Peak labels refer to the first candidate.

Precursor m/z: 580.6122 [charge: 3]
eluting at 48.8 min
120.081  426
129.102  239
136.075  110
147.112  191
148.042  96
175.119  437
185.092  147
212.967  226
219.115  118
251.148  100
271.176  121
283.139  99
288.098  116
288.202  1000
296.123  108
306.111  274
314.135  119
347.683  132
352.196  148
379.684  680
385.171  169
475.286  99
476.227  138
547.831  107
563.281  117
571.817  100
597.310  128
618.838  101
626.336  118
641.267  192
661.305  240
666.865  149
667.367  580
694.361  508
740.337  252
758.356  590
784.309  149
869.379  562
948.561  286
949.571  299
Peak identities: 175.119 y1 | 476.227 y4 | 661.305 y6 | 758.356 y7 | 379.684 y7(2+) | 352.196 b3 | 641.267 b5 | 740.337 b6 | 869.379 b7 | 597.310 y6-64 | 694.361 y7-64 | 347.683 y7-64(2+) | 283.139 internal PGQ
Best match: THLC[Propionamide]DVEIPGQGPM[Oxidation]R
Posterior probability: 0.99
Mass error: +1.0 ppm
Bonds covered: 8 of 14
Protein match: Deaminated glutathione amidase (NIT1, Q32LH4)
Protein positions: 163-177
Protein's organism: Bos taurus
Measured neutral mass: 1738.815 Da

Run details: Sample: Bos taurus. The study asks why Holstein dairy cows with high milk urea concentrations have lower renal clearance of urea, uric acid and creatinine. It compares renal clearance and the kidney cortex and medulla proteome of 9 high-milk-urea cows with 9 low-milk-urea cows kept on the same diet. Recorded for this sample: strain: German Holstein; material: kidney cortex and medulla; medium: total mixed ration, 15% crude protein. The protease used was trypsin. What were the spectra measured on? Q Exactive HF.